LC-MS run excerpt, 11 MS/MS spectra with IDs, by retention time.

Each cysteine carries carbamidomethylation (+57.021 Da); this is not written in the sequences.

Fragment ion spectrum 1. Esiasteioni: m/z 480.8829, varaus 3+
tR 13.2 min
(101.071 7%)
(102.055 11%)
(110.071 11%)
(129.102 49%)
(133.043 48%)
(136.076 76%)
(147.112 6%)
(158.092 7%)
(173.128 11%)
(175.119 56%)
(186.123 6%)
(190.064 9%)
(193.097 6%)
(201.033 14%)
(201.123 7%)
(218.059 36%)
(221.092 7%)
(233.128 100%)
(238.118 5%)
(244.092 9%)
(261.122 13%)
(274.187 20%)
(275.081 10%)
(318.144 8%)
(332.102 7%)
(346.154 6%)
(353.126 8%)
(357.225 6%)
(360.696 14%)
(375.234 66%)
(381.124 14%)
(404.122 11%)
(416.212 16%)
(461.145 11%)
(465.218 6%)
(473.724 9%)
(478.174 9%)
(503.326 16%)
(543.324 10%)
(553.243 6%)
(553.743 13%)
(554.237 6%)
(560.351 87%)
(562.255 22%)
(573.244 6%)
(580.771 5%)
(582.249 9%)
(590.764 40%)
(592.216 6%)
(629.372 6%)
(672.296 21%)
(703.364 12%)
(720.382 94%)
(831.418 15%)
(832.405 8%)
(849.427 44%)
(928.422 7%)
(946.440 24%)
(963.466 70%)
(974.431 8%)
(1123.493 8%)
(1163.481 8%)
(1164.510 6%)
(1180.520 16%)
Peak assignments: 102.055 is imm E | 133.043 is imm C(cam) | 136.076 is imm Y | 158.092 is y1-NH3 | 173.128 is internal TV-CO | 175.119 is y1 | 186.123 is internal GK | 190.064 is internal GC-CO | 193.097 is internal YG-CO | 201.123 is internal TV | 218.059 is internal GC | 221.092 is internal YG | 233.128 is a2 | 244.092 is internal NE | 261.122 is b2 | 274.187 is y2 | 275.081 is internal CN | 318.144 is b3 | 332.102 is internal GCN | 346.154 is internal CGK | 357.225 is y3-H2O | 360.696 is y6^2+ | 375.234 is y3 | 381.124 is internal YGC | 404.122 is internal CNE | 416.212 is y7-H2O^2+ | 461.145 is internal GCNE | 473.724 is y8-NH3^2+ | 478.174 is b4 | 503.326 is y4 | 543.324 is y5-NH3 | 553.243 is y9-H2O^2+ | 553.743 is y9-NH3^2+ | 560.351 is y5 | 562.255 is y9^2+ | 582.249 is y10-NH3^2+ | 590.764 is y10^2+ | 592.216 is b5 | 672.296 is y11^2+ | 703.364 is y6-NH3 | 720.382 is y6 | 831.418 is y7-H2O | 832.405 is y7-NH3 | 849.427 is y7 | 946.440 is y8-NH3 | 963.466 is y8 | 1123.493 is y9 | 1163.481 is y10-NH3 | 1180.520 is y10
Proposed sequence: PYGCNECGKTVR
Posterior probability: 99%
Modified residues: only the fixed ones | Residues the ladder does not order: none

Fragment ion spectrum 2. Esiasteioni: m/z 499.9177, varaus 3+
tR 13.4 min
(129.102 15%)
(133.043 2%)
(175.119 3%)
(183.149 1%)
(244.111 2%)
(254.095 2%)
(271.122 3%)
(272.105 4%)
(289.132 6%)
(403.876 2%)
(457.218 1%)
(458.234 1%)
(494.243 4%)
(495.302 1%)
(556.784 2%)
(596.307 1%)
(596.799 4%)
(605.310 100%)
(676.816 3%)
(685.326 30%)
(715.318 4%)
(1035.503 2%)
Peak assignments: 133.043 is imm C(cam) | 175.119 is y1 | 271.122 is b2-H2O | 272.105 is b2-NH3 | 289.132 is b2 | 403.876 is y10^3+ | 457.218 is y11^3+ | 458.234 is y4 | 494.243 is p-NH3^3+ | 495.302 is internal PIQR | 556.784 is y9^2+ | 596.307 is y10-H2O^2+ | 596.799 is y10-NH3^2+ | 605.310 is y10^2+ | 676.816 is y11-NH3^2+ | 685.326 is y11^2+ | 715.318 is y6
Proposed sequence: KCPIQRPCPGER
Posterior probability: 99%
Modified residues: only the fixed ones | Residues the ladder does not order: I4-R6, P7-C8, P9-E11

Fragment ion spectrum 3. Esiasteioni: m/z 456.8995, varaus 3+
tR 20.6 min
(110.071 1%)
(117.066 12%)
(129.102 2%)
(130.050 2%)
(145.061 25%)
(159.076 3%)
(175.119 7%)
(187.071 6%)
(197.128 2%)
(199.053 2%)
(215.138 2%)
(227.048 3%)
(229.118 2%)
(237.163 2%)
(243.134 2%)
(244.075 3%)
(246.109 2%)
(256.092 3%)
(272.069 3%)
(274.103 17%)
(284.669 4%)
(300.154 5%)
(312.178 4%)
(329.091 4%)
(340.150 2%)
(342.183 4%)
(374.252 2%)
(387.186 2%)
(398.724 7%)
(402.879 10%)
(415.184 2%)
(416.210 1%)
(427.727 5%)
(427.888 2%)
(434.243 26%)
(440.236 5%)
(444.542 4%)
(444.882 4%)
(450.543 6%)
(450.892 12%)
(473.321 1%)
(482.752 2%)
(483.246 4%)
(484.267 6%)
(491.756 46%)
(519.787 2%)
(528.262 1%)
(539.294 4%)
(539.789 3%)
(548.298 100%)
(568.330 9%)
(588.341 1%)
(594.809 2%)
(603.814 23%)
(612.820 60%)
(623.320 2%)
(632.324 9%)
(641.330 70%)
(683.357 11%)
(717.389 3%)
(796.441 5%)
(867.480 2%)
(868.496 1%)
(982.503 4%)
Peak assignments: 110.071 is imm H | 117.066 is a2 | 145.061 is b2 | 159.076 is internal GE-CO | 175.119 is y1 | 187.071 is internal GE | 215.138 is internal EL-CO | 229.118 is internal LD | 243.134 is internal EL | 246.109 is a3 | 256.092 is b3-H2O | 274.103 is b3 | 284.669 is y4^2+ | 300.154 is internal GEL | 312.178 is y2 | 342.183 is y5^2+ | 387.186 is b4 | 398.724 is y6^2+ | 415.184 is internal GELD | 427.888 is y11^3+ | 434.243 is y7^2+ | 440.236 is y3 | 450.892 is p-H2O^3+ | 482.752 is y8-H2O^2+ | 483.246 is y8-NH3^2+ | 491.756 is y8^2+ | 539.294 is y9-H2O^2+ | 539.789 is y9-NH3^2+ | 548.298 is y9^2+ | 568.330 is y4 | 603.814 is y10-H2O^2+ | 612.820 is y10^2+ | 632.324 is y11-H2O^2+ | 641.330 is y11^2+ | 683.357 is y5 | 796.441 is y6 | 867.480 is y7 | 982.503 is y8
Proposed sequence: SGELDALDKQHR
Posterior probability: 99%
Modified residues: none | Residues the ladder does not order: none

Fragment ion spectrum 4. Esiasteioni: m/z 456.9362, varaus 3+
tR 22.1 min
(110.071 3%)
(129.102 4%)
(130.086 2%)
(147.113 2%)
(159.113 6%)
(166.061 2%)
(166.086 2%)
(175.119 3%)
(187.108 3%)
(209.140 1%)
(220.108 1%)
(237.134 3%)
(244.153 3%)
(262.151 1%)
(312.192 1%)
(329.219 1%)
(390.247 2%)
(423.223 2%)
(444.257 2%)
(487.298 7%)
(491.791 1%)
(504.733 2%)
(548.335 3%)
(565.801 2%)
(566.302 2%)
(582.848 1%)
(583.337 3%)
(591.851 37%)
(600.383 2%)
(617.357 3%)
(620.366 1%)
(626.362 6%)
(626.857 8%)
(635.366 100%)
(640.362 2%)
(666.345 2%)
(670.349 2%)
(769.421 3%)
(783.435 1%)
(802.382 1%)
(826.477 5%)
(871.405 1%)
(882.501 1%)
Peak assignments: 159.113 is a2 | 175.119 is y1 | 187.108 is b2 | 244.153 is y4^2+ | 262.151 is y2 | 390.247 is y3 | 444.257 is internal SSLR | 487.298 is y4 | 491.791 is y8^2+ | 548.335 is y9^2+ | 582.848 is y10-H2O^2+ | 583.337 is y10-NH3^2+ | 591.851 is y10^2+ | 600.383 is y5 | 626.362 is y11-H2O^2+ | 626.857 is y11-NH3^2+ | 635.366 is y11^2+ | 769.421 is b7 | 826.477 is y7 | 882.501 is b8
Proposed sequence: VSSLRPELPKSR
Posterior probability: 99%
Modified residues: none | Residues the ladder does not order: P6-E7

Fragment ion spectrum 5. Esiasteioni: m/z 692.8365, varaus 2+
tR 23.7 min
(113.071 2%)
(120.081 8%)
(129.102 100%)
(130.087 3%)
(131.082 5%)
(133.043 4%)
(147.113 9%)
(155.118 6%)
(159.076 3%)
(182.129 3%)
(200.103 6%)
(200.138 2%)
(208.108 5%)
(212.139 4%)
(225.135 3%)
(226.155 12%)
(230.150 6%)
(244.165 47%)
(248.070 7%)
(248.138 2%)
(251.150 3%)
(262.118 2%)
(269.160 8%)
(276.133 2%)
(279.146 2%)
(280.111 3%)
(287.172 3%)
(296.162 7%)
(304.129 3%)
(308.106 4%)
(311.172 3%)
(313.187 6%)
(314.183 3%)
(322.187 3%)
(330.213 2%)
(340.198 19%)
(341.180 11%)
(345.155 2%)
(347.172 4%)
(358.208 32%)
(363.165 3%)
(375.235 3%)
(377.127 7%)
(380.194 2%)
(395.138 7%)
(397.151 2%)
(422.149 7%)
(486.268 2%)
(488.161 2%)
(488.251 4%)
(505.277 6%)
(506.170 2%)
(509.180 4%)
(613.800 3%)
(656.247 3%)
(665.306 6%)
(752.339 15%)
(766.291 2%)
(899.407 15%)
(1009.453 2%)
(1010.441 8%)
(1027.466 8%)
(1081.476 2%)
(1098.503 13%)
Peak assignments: 120.081 is imm F | 129.102 is y1-H2O | 130.087 is y1-NH3 | 131.082 is a2 | 133.043 is imm C(cam) | 147.113 is y1 | 159.076 is b2 | 200.103 is internal AQ | 200.138 is internal KA | 212.139 is internal TK-H2O | 226.155 is y2-H2O | 230.150 is internal TK | 244.165 is y2 | 248.070 is internal SC | 248.138 is internal QF-CO | 262.118 is internal FN | 269.160 is b3-H2O | 276.133 is internal QF | 280.111 is internal CF-CO | 287.172 is b3 | 308.106 is internal CF | 330.213 is a4 | 340.198 is b4-H2O | 341.180 is b4-NH3 | 345.155 is internal QFS-H2O | 347.172 is internal AQF | 358.208 is b4 | 363.165 is internal QFS | 377.127 is internal FSC-H2O | 395.138 is internal FSC | 422.149 is internal CFN | 486.268 is b5 | 488.251 is y4-NH3 | 505.277 is y4 | 509.180 is internal SCFN | 613.800 is y10^2+ | 665.306 is y5 | 752.339 is y6 | 899.407 is y7 | 1009.453 is b9-H2O | 1010.441 is b9-NH3 | 1027.466 is b9 | 1081.476 is y9-NH3 | 1098.503 is y9
Proposed sequence: GTKAQFSCFNPK
Posterior probability: 99%
Modified residues: only the fixed ones | Residues the ladder does not order: G1-T2

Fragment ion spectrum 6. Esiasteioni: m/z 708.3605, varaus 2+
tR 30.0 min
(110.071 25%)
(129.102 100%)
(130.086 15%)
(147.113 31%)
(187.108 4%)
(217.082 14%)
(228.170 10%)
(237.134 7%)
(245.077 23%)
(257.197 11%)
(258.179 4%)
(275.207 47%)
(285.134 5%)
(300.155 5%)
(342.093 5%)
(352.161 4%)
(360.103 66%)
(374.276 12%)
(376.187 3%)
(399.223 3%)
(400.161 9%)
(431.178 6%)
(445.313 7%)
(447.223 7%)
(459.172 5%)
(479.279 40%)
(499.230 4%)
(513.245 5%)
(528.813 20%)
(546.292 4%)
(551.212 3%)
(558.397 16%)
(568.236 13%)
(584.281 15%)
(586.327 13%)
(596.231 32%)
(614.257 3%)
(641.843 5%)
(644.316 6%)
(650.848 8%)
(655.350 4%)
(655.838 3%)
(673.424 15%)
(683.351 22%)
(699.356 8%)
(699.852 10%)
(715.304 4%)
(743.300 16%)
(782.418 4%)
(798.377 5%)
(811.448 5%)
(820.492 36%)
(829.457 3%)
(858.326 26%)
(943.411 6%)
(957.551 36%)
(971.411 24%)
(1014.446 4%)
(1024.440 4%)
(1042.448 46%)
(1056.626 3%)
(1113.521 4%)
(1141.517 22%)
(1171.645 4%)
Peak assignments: 110.071 is imm H | 129.102 is y1-H2O | 130.086 is y1-NH3 | 147.113 is y1 | 217.082 is a2 | 228.170 is internal VK | 237.134 is internal VH | 245.077 is b2 | 257.197 is y2-H2O | 258.179 is y2-NH3 | 275.207 is y2 | 285.134 is internal HF | 300.155 is internal DLA | 342.093 is b3-H2O | 352.161 is internal DVH | 360.103 is b3 | 374.276 is y3 | 376.187 is internal FDL | 399.223 is internal DLAV | 400.161 is internal HFD | 431.178 is a4 | 445.313 is y4 | 447.223 is internal FDLA | 459.172 is b4 | 479.279 is y8^2+ | 499.230 is internal DVHF | 513.245 is internal HFDL | 528.813 is y9^2+ | 558.397 is y5 | 568.236 is a5 | 586.327 is y10^2+ | 596.231 is b5 | 641.843 is y11-H2O^2+ | 650.848 is y11^2+ | 673.424 is y6 | 699.356 is p-H2O^2+ | 699.852 is p-NH3^2+ | 715.304 is a6 | 743.300 is b6 | 820.492 is y7 | 858.326 is b7 | 943.411 is a8 | 957.551 is y8 | 971.411 is b8 | 1014.446 is a9 | 1024.440 is b9-H2O | 1042.448 is b9 | 1056.626 is y9 | 1113.521 is a10 | 1141.517 is b10 | 1171.645 is y10
Proposed sequence: DEDVHFDLAVKK
Posterior probability: 99%
Modified residues: none | Residues the ladder does not order: none

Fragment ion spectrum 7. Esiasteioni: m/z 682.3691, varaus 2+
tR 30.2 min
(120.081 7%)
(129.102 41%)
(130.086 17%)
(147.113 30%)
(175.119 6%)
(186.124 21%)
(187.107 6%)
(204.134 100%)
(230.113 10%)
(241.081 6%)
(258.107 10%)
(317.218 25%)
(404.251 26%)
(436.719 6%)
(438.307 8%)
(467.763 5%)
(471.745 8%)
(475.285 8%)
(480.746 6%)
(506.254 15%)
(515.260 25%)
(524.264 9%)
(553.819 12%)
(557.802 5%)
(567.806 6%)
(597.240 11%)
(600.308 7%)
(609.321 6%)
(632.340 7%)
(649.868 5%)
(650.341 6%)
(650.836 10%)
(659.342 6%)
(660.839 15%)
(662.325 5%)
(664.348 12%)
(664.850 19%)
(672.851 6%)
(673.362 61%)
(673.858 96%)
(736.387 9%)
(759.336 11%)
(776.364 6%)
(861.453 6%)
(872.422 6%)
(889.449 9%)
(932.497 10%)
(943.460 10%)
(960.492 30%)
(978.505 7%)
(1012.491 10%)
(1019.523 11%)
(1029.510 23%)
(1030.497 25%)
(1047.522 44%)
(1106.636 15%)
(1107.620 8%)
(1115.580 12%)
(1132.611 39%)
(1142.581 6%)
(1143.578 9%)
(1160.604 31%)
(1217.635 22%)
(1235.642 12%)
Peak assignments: 120.081 is imm F | 129.102 is y1-H2O | 130.086 is y1-NH3 | 147.113 is y1 | 186.124 is y2-H2O | 187.107 is y2-NH3 | 204.134 is y2 | 230.113 is a2 | 241.081 is b2-NH3 | 258.107 is b2 | 317.218 is y3 | 404.251 is y4 | 436.719 is b7-NH3^2+ | 471.745 is b8-H2O^2+ | 475.285 is y5 | 480.746 is b8^2+ | 515.260 is b9-H2O^2+ | 524.264 is b9^2+ | 553.819 is y10^2+ | 600.308 is b11-H2O^2+ | 609.321 is b11^2+ | 662.325 is b5 | 673.362 is p-H2O^2+ | 673.858 is p-NH3^2+ | 759.336 is b6-NH3 | 776.364 is b6 | 861.453 is a7 | 872.422 is b7-NH3 | 889.449 is b7 | 932.497 is a8 | 943.460 is b8-NH3 | 960.492 is b8 | 1019.523 is a9 | 1029.510 is b9-H2O | 1030.497 is b9-NH3 | 1047.522 is b9 | 1106.636 is y10 | 1132.611 is a10 | 1142.581 is b10-H2O | 1143.578 is b10-NH3 | 1160.604 is b10 | 1217.635 is b11
Proposed sequence: QETFRNLASIGK
Posterior probability: 99%
Modified residues: none | Residues the ladder does not order: Q1-E2, T3-R5

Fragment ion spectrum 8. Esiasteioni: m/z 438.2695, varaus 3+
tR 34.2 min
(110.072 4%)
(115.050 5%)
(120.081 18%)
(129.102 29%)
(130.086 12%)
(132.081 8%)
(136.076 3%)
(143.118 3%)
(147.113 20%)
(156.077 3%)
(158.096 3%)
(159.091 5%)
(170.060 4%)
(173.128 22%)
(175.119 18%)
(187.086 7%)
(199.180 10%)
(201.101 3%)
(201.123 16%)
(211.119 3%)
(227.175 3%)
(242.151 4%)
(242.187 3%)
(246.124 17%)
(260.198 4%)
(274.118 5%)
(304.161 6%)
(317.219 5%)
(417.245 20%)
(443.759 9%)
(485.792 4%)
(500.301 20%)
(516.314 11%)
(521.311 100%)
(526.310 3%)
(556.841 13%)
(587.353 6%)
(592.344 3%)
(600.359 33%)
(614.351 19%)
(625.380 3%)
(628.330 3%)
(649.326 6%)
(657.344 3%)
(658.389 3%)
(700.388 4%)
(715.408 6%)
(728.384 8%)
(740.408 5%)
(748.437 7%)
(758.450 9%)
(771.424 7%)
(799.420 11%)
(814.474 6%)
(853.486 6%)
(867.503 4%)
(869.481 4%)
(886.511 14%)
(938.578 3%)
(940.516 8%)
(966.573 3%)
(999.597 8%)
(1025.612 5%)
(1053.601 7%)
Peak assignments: 129.102 is y1-H2O | 130.086 is y1-NH3 | 147.113 is y1 | 173.128 is a2 | 201.123 is b2 | 242.187 is y2-H2O | 260.198 is y2 | 317.219 is y3 | 443.759 is y8^2+ | 500.301 is y9^2+ | 556.841 is y10^2+ | 600.359 is y11^2+ | 758.450 is y7 | 869.481 is y8-NH3 | 886.511 is y8 | 999.597 is y9 | 1025.612 is a10 | 1053.601 is b10
Proposed sequence: ISLLQGREVGIK
Posterior probability: 99%
Modified residues: none | Residues the ladder does not order: G6-V9
Further peaks fit a co-eluting peptide: SWARVGAAVLER/3 at m/z 438.91, with 175.119 is y1 | 274.118 is b2 | 304.161 is y2 | 417.245 is y3 | 516.314 is y4 | 587.353 is y5 | 657.344 is b6 | 658.389 is y6 | 715.408 is y7 | 728.384 is b7 | 799.420 is b8 | 814.474 is y8

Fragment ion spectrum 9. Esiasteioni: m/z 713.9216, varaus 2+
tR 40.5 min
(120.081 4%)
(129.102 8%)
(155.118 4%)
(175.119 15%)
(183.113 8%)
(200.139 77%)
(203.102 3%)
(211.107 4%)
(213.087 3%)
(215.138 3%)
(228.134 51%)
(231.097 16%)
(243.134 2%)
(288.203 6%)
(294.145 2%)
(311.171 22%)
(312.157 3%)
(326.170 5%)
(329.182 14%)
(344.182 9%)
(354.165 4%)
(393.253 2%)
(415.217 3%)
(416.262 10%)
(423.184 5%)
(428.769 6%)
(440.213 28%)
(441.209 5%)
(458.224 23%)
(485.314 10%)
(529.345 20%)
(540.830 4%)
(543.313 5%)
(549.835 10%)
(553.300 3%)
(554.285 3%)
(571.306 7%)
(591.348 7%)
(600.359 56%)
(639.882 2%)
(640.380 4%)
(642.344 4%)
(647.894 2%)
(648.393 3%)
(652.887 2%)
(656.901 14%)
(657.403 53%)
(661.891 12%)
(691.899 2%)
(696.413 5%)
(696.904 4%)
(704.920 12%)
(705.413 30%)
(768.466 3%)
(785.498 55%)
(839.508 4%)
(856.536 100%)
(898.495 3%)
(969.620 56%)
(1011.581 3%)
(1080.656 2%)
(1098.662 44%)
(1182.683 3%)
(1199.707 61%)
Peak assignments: 175.119 is y1 | 200.139 is a2 | 203.102 is internal TE-CO | 211.107 is b2-NH3 | 213.087 is internal TE-H2O | 215.138 is internal LT | 228.134 is b2 | 231.097 is internal TE | 243.134 is internal EI | 288.203 is y2 | 311.171 is b3-H2O | 312.157 is b3-NH3 | 326.170 is internal LTE-H2O | 329.182 is b3 | 344.182 is internal LTE | 393.253 is y6^2+ | 415.217 is internal TEIA | 416.262 is y3 | 428.769 is y7^2+ | 440.213 is b4-H2O | 458.224 is b4 | 485.314 is y8^2+ | 529.345 is y4 | 540.830 is y9-H2O^2+ | 543.313 is a5 | 549.835 is y9^2+ | 553.300 is b5-H2O | 554.285 is b5-NH3 | 571.306 is b5 | 591.348 is y10-H2O^2+ | 600.359 is y10^2+ | 640.380 is y5-NH3 | 642.344 is b6 | 647.894 is y11-H2O^2+ | 648.393 is y11-NH3^2+ | 656.901 is y11^2+ | 657.403 is y5 | 704.920 is p-H2O^2+ | 705.413 is p-NH3^2+ | 768.466 is y6-NH3 | 785.498 is y6 | 839.508 is y7-NH3 | 856.536 is y7 | 898.495 is b8 | 969.620 is y8 | 1011.581 is b9 | 1080.656 is y9-H2O | 1098.662 is y9 | 1182.683 is y10-NH3 | 1199.707 is y10
Proposed sequence: NLTEIAKQLQIR
Posterior probability: 99%
Modified residues: none | Residues the ladder does not order: none

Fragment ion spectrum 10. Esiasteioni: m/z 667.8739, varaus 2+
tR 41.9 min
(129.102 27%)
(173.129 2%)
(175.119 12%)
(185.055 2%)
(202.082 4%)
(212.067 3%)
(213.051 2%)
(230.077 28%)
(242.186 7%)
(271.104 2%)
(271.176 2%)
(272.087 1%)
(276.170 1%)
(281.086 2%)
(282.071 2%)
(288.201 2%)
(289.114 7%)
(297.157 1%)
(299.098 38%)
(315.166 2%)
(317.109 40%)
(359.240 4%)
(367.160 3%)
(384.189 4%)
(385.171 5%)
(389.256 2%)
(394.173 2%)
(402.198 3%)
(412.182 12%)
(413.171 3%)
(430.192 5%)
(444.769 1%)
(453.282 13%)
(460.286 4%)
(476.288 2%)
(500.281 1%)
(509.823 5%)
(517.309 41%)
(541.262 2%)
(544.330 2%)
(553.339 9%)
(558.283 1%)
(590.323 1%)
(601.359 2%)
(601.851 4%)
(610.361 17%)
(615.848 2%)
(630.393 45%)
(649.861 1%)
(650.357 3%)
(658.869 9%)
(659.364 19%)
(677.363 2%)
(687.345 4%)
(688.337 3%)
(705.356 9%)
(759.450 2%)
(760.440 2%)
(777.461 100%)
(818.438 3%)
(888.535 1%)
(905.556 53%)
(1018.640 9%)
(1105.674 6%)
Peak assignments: 175.119 is y1 | 202.082 is a2 | 212.067 is b2-H2O | 213.051 is b2-NH3 | 230.077 is b2 | 242.186 is internal LK | 271.176 is y2-NH3 | 276.170 is internal KF | 288.201 is y2 | 289.114 is a3 | 297.157 is internal NSL-H2O | 299.098 is b3-H2O | 315.166 is internal NSL | 317.109 is b3 | 359.240 is y3 | 389.256 is internal LKF | 402.198 is a4 | 412.182 is b4-H2O | 430.192 is b4 | 444.769 is y8-NH3^2+ | 453.282 is y8^2+ | 460.286 is y4 | 476.288 is internal SLKF | 500.281 is y5-NH3 | 509.823 is y9^2+ | 517.309 is y5 | 541.262 is b5-NH3 | 544.330 is y10-H2O^2+ | 553.339 is y10^2+ | 558.283 is b5 | 601.359 is y11-H2O^2+ | 601.851 is y11-NH3^2+ | 610.361 is y11^2+ | 630.393 is y6 | 658.869 is p-H2O^2+ | 659.364 is p-NH3^2+ | 677.363 is a6 | 687.345 is b6-H2O | 705.356 is b6 | 759.450 is y7-H2O | 760.440 is y7-NH3 | 777.461 is y7 | 818.438 is b7 | 888.535 is y8-NH3 | 905.556 is y8 | 1018.640 is y9 | 1105.674 is y10
Proposed sequence: DNSLKFLGTALR
Posterior probability: 99%
Modified residues: none | Residues the ladder does not order: none

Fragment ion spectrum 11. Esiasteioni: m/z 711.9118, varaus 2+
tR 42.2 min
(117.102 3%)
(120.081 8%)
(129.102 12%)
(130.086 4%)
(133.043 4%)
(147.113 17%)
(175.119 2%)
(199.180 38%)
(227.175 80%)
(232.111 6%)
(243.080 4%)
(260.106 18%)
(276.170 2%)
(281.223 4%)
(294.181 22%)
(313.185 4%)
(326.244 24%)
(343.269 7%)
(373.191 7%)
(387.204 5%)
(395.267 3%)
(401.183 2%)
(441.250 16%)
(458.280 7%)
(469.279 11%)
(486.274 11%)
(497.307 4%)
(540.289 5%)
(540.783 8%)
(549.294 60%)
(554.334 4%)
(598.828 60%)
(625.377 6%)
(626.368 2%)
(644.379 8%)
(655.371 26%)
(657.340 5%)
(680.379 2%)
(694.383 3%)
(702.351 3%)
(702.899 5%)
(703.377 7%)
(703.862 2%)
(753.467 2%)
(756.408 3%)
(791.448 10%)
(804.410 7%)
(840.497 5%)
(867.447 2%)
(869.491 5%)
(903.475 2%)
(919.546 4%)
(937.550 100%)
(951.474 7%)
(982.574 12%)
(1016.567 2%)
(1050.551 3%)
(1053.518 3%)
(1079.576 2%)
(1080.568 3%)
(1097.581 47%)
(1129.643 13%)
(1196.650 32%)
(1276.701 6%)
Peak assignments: 120.081 is imm F | 129.102 is y1-H2O | 130.086 is y1-NH3 | 133.043 is imm C(cam) | 147.113 is y1 | 199.180 is a2 | 227.175 is b2 | 232.111 is internal VC-CO | 260.106 is internal VC | 276.170 is y2-H2O | 294.181 is y2 | 313.185 is internal PSK | 326.244 is b3 | 373.191 is internal LVC | 441.250 is y3 | 458.280 is a4 | 469.279 is y8^2+ | 486.274 is b4 | 497.307 is internal PSKAI | 540.289 is y9-H2O^2+ | 540.783 is y9-NH3^2+ | 549.294 is y9^2+ | 554.334 is y4 | 598.828 is y10^2+ | 644.379 is internal PSKAIF | 655.371 is y11^2+ | 753.467 is y6 | 840.497 is y7 | 869.491 is b8 | 919.546 is y8-H2O | 937.550 is y8 | 982.574 is b9 | 1079.576 is y9-H2O | 1097.581 is y9 | 1129.643 is b10 | 1196.650 is y10 | 1276.701 is b11
Proposed sequence: LLVCPSKAIFFK
Posterior probability: 99%
Modified residues: only the fixed ones | Residues the ladder does not order: K7-A8

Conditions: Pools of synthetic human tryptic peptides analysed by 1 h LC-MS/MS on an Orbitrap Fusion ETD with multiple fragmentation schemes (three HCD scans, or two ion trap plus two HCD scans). Sample details: run type: standard. Note that fragmentation was by HCD. The peptides are synthetic standards.